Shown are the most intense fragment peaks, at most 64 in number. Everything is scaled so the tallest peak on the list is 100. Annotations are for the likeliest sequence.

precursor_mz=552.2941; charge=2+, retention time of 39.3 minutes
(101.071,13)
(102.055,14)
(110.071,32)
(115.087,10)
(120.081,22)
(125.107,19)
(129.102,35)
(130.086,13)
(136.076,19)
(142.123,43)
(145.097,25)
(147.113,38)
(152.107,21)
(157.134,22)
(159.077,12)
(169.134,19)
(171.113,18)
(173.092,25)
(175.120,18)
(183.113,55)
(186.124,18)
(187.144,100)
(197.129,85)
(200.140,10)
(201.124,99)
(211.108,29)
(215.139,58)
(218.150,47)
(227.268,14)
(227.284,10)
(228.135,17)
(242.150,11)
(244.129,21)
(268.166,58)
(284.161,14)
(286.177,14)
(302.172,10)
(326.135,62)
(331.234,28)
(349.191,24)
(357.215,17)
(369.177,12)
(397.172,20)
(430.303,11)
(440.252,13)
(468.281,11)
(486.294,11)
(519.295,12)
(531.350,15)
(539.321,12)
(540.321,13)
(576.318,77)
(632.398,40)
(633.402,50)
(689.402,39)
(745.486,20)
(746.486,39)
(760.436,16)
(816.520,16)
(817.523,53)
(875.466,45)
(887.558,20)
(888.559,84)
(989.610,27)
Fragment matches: y_1 (147.11), y_2 (218.15), y_3 (349.19), y_5 (519.30), y_6 (576.32), y_7 (689.40), y_8 (760.44), y_9 (875.47), y_1-H2O (129.10), y_1-NH3 (130.09), y_2-H2O (200.14), b_2-H2O (211.11), b_3-H2O (326.14), b_4-H2O (397.17), a_1 (102.06), a_2 (201.12), internal LGG (228.14), internal ALG (242.15)
Top hit: EVDALGGLMAK
Confidence: secure
Mods: none; Molecular formula: C47H82N12O16S; Monoisotopic mass: 1102.5692 Da; Matched intensity: 33%; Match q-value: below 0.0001; Stretches of unproven order: E1-V2, G7-L8

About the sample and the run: The digestion used trypsin. Fragmentation type: HCD.